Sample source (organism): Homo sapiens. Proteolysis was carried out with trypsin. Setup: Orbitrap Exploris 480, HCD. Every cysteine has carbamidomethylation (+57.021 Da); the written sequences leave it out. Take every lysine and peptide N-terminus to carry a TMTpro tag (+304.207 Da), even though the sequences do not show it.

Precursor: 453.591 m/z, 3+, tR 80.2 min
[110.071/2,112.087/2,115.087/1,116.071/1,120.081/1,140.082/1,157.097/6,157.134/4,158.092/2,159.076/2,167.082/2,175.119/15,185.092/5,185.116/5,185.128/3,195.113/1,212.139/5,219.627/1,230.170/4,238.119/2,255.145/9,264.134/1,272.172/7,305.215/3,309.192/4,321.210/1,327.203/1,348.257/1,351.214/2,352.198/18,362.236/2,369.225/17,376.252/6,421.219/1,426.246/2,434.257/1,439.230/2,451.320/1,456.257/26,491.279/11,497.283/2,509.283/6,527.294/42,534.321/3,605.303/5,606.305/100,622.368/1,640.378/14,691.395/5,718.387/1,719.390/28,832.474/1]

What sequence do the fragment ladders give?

A precursor at m/z 453.591 with charge 3+ means a neutral mass of 1357.751 Da.

From a start of water plus a proton (19.018), the y ions read from the C-terminal end:
y1 175.119: +156.101 = R
y2 272.172: +97.053 = P
y3 369.225: +97.053 = P
y4 456.257: +87.032 = S
y5 527.294: +71.037 = A
y6 640.378: +113.084 = L/I
How far from the last y ion to MH+? 718.38 = a gap (residues unknown)

The b series goes from the N-terminus, and its starting value is a proton (1.007):
b1 376.252: +375.245 = A with the terminal +304.21
b2 491.279: +115.027 = D
b3 606.305: +115.026 = D
b4 719.390: +113.085 = L/I
b5 832.474: +113.084 = L/I

ADDILASPPR is the matched peptide, and its calculated mass is 1357.753 Da. The steps do not tell L from I, so the letters chosen there are not shown by the ladders.

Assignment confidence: confident
Annotated peaks: 175.119 y1 +R | 272.172 y2 +P | 369.225 y3 +P | 185.116 y3^2 | 456.257 y4 +S | 527.294 y5 +A | 640.378 y6 +L | 376.252 b1 +A | 491.279 b2 +D | 606.305 b3 +D | 719.390 b4 +I | 832.474 b5 +L | 158.092 y1-NH3 | 255.145 y2-NH3 | 351.214 y3-H2O | 352.198 y3-NH3 | 439.230 y4-NH3 | 219.627 y4-H2O^2 | 509.283 y5-H2O | 622.368 y6-H2O | 348.257 a1 | 691.395 a4 | 157.097 int(SP-CO) | 157.134 int(LA-CO) | 159.076 int(AS) | 167.082 int(SP-H2O) | 185.092 int(SP) | 185.128 int(LA) | 195.113 int(PP) | 112.087 imm R-NH3 | 305.215 intact tag